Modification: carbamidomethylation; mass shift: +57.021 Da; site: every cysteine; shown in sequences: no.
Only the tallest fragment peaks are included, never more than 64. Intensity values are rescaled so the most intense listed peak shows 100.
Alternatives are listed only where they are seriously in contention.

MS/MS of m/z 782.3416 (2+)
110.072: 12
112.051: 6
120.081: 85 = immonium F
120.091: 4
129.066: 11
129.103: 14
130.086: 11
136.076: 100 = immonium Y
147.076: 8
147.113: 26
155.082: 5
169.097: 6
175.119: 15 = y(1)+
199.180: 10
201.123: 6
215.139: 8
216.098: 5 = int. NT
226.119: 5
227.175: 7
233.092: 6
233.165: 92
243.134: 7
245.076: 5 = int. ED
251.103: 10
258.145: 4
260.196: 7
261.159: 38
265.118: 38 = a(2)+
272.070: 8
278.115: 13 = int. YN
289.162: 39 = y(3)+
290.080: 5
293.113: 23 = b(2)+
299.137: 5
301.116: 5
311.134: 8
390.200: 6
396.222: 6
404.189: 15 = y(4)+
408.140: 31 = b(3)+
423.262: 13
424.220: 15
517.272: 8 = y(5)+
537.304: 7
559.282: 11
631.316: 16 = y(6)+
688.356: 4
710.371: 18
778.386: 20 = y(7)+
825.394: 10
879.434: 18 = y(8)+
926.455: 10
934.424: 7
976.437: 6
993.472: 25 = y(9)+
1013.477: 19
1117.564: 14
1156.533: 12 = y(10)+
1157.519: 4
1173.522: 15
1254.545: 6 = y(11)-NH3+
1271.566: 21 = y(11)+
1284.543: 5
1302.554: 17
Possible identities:
#1 YEDYNTFNIDGGR (prob. 99%)
Calculated mass: 1562.6638 Da
Precursor mass error: +3.1 ppm
Backbone bonds with an ion: 10 of 12
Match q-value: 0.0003
Protein: Sphingosine-1-phosphate lyase (spl-1, Q9Y194)
Protein positions: 126-138
Organism: Caenorhabditis elegans
Observed mass: 1562.669 Da
Residues whose order the peaks leave open: Y1-E2
Looks chimeric with: FLECSTDGTEYIK (2+), giving 147.113 y(1)+; 260.196 y(2)+; 261.159 b(2)+; 390.200 b(3)+; 423.262 y(3)+; 710.371 y(6)+; 825.394 y(7)+; 1013.477 y(9)+; 1302.554 y(11)+

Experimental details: Species in the dataset: Caenorhabditis elegans and Homo sapiens. Cleaved with trypsin. Acquisition: HCD on Q Exactive HF.